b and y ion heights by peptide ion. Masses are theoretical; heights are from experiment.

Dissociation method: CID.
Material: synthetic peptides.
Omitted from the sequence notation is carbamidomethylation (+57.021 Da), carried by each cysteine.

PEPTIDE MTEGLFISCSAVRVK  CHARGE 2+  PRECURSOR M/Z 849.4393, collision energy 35
362.1380=20 [b3]|402.2823=150 [y3]|419.1595=40 [b4]|501.3507=60 [y4]|510.2870=20 [y9^2]
532.2435=60 [b5]|572.3879=70 [y5]|583.8212=50 [y10^2]|640.3632=40 [y11^2]|659.4199=140 [y6]
668.8739=340 [y12^2]|679.3120=70 [b6]|726.8524=80 [b13^2]|733.3952=250 [y13^2]|776.3865=50 [b14^2]
783.9191=140 [y14^2]|792.3961=60 [b7]|819.4506=280 [y7]|879.4280=20 [b8]|906.4825=1000 [y8]
1019.5667=530 [y9]|1039.4587=30 [b9]|1126.4907=10 [b10]|1166.6350=650 [y10]|1197.5278=10 [b11]
1279.7191=60 [y11]|1296.5963=20 [b12]|1336.7406=70 [y12]|1452.6974=60 [b13]|1465.7832=30 [y13]
1551.7657=60 [b14]

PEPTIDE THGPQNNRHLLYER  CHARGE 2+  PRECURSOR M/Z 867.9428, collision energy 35
296.1353=83 [b3]|304.1616=28 [y2]|467.2249=222 [y3]|521.2466=111 [b5]|578.2919=111 [b10^2]
580.3090=333 [y4]|607.8231=111 [y9^2]|635.2896=389 [b6]|671.8524=56 [y10^2]|693.3930=250 [y5]
716.3657=167 [b12^2]|720.3787=278 [y11^2]|749.3325=778 [b7]|780.8870=250 [b13^2]|817.4189=333 [y13^2]
830.4519=972 [y6]|905.4337=222 [b8]|986.5530=83 [y7]|1042.4926=167 [b9]|1100.5959=111 [y8]
1155.5767=194 [b10]|1268.6606=139 [b11]|1431.7240=111 [b12]|1560.7666=1000 [b13]

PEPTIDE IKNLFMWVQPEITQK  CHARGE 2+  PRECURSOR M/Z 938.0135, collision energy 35
356.2292=40 [b3]|376.2191=160 [y3]|469.3133=60 [b4]|471.7664=20 [y8^2]|489.3031=100 [y4]
616.3817=140 [b5]|618.3457=20 [y5]|693.8655=20 [b11^2]|703.8605=20 [y11^2]|715.3985=1000 [y6]
747.4222=270 [b6]|760.4025=30 [y12^2]|800.9315=10 [b13^2]|817.4240=20 [y13^2]|843.4570=330 [y7]
864.9608=40 [b14^2]|881.4714=140 [y14^2]|942.5255=50 [y8]|1032.5699=490 [b8]|1128.6047=700 [y9]
1160.6285=570 [b9]|1257.6813=20 [b10]|1259.6453=530 [y10]|1386.7239=70 [b11]|1406.7137=340 [y11]
1499.8079=210 [b12]|1519.7977=70 [y12]|1600.8556=60 [b13]|1633.8407=150 [y13]|1728.9142=20 [b14]

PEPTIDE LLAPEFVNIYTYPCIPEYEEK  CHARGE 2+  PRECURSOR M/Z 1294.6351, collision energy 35
568.2613=30 [y4]|671.3763=10 [b6]|770.4447=30 [b7]|794.3567=320 [y6]|796.3529=10 [y12^2]
884.4876=20 [b8]|907.4407=20 [y7]|997.5717=70 [b9]|1067.4714=20 [y8]|1146.0325=220 [y18^2]
1160.6350=50 [b10]|1164.5242=1000 [y9]|1181.5510=90 [y19^2]|1261.6827=50 [b11]|1327.5875=180 [y10]
1424.7460=210 [b12]|1428.6351=180 [y11]|1591.6985=310 [y12]|1704.7826=40 [y13]|1794.9135=100 [b15]
1818.8254=100 [y14]|1917.8939=30 [y15]